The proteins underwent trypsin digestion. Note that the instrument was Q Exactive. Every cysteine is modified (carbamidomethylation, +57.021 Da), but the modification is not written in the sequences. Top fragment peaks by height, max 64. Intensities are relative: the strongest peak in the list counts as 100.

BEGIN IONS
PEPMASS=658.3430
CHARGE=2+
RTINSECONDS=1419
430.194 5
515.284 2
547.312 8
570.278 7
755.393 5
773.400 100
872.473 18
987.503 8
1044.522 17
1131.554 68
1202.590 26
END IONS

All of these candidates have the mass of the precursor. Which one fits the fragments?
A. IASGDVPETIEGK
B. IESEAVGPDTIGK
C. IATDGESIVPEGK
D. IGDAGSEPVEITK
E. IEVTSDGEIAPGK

Choice A, IASGDVPETIEGK. Looking at matched b and y ions, we get 7 for A, 1 for B, 2 for C, 1 for D and 1 for E.

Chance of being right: 99%
Peak assignments: [(547.312, "y5"), (570.278, "int(PETIE)"), (755.393, "y7-H2O"), (773.400, "y7"), (872.473, "y8"), (987.503, "y9"), (1044.522, "y10"), (1131.554, "y11"), (1202.590, "y12")]